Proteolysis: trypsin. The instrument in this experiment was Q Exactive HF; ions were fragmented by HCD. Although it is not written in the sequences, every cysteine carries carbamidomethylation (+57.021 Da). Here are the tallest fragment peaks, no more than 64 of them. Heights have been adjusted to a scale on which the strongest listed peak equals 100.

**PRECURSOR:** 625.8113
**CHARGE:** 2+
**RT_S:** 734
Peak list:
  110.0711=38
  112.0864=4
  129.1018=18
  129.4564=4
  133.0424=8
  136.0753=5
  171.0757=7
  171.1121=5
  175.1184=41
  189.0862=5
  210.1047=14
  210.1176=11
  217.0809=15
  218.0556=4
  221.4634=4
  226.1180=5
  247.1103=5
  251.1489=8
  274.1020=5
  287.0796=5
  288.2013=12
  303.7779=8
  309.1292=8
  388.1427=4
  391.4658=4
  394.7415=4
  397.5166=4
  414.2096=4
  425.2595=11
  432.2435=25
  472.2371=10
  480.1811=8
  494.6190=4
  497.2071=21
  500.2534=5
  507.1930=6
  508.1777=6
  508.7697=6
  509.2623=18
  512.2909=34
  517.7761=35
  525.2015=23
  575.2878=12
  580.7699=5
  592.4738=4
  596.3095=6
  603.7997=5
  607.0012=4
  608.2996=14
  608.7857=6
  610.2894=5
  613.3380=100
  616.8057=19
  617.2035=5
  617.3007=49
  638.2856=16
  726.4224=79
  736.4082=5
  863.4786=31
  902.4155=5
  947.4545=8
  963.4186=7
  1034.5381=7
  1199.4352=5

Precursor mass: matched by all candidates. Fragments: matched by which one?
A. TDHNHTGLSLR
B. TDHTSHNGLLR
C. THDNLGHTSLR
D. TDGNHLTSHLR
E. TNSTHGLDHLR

Answer: D (TDGNHLTSHLR). Number of matched b and y ions: 7 for A, 7 for B, 6 for C, 17 for D and 5 for E.

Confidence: very strong, 99%
Peak annotations:
y5: 613.34
y6: 726.42
precursor-NH3²⁺: 617.30
y1: 175.12
Imm-H: 110.07
y9²⁺: 517.78
y4: 512.29
y7: 863.48
y7²⁺: 432.24
b5: 525.20
a5: 497.21
precursor-H2O²⁺: 616.81
y9-NH3²⁺: 509.26
b6: 638.29
b2: 217.08
y10²⁺: 575.29
y2: 288.20
y3: 425.26
int. HL: 251.15
int. GNH: 309.13
y9: 1034.54
b9: 963.42
b5-NH3: 508.18
b5-H2O: 507.19
y5-NH3: 596.31
y9-H2O²⁺: 508.77
a6: 610.29
a2: 189.09
b3: 274.10
Imm-R-NH3: 112.09
b4: 388.14